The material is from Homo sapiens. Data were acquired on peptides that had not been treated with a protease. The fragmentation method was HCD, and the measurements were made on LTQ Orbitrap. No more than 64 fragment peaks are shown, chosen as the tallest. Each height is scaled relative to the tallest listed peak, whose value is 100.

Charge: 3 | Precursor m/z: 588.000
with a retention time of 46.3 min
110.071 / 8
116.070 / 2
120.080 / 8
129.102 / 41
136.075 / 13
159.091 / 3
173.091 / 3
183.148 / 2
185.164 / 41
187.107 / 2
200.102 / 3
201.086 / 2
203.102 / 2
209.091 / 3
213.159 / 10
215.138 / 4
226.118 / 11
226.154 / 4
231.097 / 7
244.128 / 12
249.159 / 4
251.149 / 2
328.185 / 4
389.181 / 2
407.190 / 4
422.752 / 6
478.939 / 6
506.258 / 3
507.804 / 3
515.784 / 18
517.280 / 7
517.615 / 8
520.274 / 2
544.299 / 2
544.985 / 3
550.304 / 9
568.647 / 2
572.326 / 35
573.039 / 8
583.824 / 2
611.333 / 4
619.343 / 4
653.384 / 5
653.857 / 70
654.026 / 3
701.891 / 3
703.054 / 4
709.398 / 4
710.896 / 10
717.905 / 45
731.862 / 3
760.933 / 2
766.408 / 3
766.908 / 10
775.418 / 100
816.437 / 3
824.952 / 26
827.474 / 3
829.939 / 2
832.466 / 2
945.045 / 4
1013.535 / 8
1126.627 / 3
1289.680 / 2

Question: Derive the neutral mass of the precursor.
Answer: Neutral mass: 1760.978 Da; formula: (m/z − 1.00728) × 3.

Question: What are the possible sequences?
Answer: IVDKYIGESARLIRE
Confidence: 99%
Runners-up: none

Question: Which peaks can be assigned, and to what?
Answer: 775.418 is y13(2+) | 653.857 is y11(2+) | 717.905 is y12(2+) | 185.164 is a2 | 572.326 is y10(2+) | 824.952 is y14(2+) | 515.784 is y9(2+) | 136.075 is immonium Y | 244.128 is int. DK | 213.159 is b2 | 766.908 is y13-NH3(2+) | 550.304 is y14(3+) | 1013.535 is y9-NH3 | 517.615 is y13(3+) isotope | 517.280 is y13(3+) | 422.752 is y7(2+) | 478.939 is y12(3+) | 407.190 is int. DKY | 328.185 is b3 | 619.343 is b5 | 709.398 is y12-NH3(2+) | 1126.627 is y10-NH3 | 827.474 is y7-NH3 | 766.408 is y13-H2O(2+) | 506.258 is int. VDKY | 816.437 is y14-NH3(2+) | 520.274 is int. DKYI | 1289.680 is y11-NH3